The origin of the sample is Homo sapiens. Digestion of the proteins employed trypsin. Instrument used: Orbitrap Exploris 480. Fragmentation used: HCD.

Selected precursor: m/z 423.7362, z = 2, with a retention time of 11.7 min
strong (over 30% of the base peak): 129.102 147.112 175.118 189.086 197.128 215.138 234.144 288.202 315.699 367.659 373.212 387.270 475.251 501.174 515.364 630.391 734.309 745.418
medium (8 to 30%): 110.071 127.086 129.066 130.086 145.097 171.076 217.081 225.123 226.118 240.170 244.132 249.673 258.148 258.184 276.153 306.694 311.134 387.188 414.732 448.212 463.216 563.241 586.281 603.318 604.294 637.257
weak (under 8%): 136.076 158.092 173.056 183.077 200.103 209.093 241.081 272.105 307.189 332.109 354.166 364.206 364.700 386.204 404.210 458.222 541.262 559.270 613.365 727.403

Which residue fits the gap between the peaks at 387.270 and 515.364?
The spacing of 128.094 matches lysine (K), whose residue mass is 128.095.

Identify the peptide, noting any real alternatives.
  TDDKVIR 0.99

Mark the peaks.
158.092 = y1-NH3, 175.118 = y1, 189.086 = a2, 217.081 = b2, 249.673 = y4-NH3++, 258.184 = y4++, 288.202 = y2, 306.694 = y5-H2O++, 307.189 = y5-NH3++, 315.699 = y5++, 332.109 = b3, 364.206 = y6-H2O++, 364.700 = y6-NH3++, 373.212 = y6++, 387.270 = y3, 414.732 = p-H2O++, 458.222 = int. DDKV, 515.364 = y4, 541.262 = b5-H2O, 559.270 = b5, 613.365 = y5-NH3, 630.391 = y5, 727.403 = y6-H2O, 745.418 = y6

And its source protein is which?
Constitutive coactivator of PPAR-gamma-like protein 1 (FAM120A, Q9NZB2), residues 314 to 320.